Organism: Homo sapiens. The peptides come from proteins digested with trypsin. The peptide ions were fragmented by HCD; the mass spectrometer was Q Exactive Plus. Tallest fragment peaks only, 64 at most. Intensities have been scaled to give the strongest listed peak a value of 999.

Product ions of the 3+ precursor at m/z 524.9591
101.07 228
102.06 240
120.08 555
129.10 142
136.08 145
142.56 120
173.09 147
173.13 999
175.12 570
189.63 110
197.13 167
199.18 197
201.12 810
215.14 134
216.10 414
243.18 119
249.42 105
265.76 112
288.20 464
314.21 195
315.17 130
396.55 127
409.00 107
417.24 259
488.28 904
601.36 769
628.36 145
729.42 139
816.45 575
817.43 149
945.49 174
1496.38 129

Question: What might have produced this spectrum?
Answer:
1. SLITNVESQLAEIR [confident, 99%]

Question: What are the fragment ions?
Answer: 101.07 -> Imm-Q; 102.06 -> Imm-E; 173.13 -> a2; 175.12 -> y1; 197.13 -> int IT-H2O; 201.12 -> b2; 215.14 -> int IT; 216.10 -> int TN; 288.20 -> y2; 314.21 -> b3; 417.24 -> y3; 488.28 -> y4; 601.36 -> y5; 628.36 -> b6; 729.42 -> y6; 816.45 -> y7; 945.49 -> y8

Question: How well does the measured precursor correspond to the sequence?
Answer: Theoretical m/z = 524.9579, thus error = +2.3 ppm.

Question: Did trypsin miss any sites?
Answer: No.

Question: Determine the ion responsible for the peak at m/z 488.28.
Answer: mz=488.28; ion=y4; description=the last 4 residues (AEIR), charge 1+